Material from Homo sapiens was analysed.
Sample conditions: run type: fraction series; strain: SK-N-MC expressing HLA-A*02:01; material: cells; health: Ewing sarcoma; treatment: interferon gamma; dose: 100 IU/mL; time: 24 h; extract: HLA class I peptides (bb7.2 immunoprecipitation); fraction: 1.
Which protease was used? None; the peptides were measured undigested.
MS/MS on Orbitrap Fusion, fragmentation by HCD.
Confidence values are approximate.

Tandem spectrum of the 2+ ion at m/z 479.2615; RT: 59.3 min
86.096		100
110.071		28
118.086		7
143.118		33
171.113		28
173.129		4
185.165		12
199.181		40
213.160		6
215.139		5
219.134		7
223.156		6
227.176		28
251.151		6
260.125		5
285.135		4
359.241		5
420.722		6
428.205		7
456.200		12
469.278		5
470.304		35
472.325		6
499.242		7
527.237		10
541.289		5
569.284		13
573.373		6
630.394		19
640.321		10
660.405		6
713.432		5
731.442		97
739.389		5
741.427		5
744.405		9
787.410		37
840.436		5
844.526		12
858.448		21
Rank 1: VAGNFHITV
Confidence in the match: 99%
PTMs: none
Formula: C44H68N12O12
Protein match: Endoplasmic reticulum-Golgi intermediate compartment protein 2 (ERGIC2, Q96RQ1)
Residues: 181-189
Order not fixed by the main ion series: G3-F5, H6-I7
Peak identities:
imm(L/I)	86.096
imm(H)	110.071
y1+	118.086
a2+	143.118
b2+	171.113
IT internal	215.139
y2+	219.134
HI-CO internal	223.156
HI internal	251.151
FH internal	285.135
b8++	420.722
GNFH internal	456.200
y4+	469.278
b7+	739.389
y7+	787.410
b8+	840.436
y8+	858.448